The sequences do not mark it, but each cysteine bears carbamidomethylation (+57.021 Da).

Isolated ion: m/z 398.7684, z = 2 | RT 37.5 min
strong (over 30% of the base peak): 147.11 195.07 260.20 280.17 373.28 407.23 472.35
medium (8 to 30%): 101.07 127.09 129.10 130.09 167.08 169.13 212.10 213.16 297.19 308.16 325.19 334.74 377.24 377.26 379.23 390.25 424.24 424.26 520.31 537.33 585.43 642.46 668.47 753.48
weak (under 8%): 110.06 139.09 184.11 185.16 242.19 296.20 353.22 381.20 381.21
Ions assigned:
y_1 +K: 147.11
y_2 +L: 260.20
y_3 +L: 373.28
y_4 +V: 472.35
y_5 +I: 585.43
y_6 +G: 642.46
b_2 +[+26.0157]-QG: 212.10
b_3 +I: 325.19
b_4 +V: 424.26
b_5 +L: 537.33
y_1-H2O: 129.10
y_1-NH3: 130.09
y_2-H2O: 242.19
b_2-NH3: 195.07
b_3-NH3: 308.16
b_4-NH3: 407.23
b_5-NH3: 520.31
a_1: 127.09
a_2: 184.11
a_3: 297.19
prec-NH3(2+): 390.25
internal-IV-CO: 185.16
internal-IV: 213.16
immonium Q: 101.07
Best hit: [+26.0157]-QGIVLLK (likely)

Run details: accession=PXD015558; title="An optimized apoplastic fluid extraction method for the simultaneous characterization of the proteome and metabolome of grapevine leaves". Organism of origin: Vitis vinifera. Conditions of this sample: material: leaf apoplastic fluid; extract: apoplastic proteins, methanol/ammonium acetate precipitated, in-gel trypsin digest. The protein sample was treated with trypsin for digestion. The mass spectrometer was TripleTOF 6600.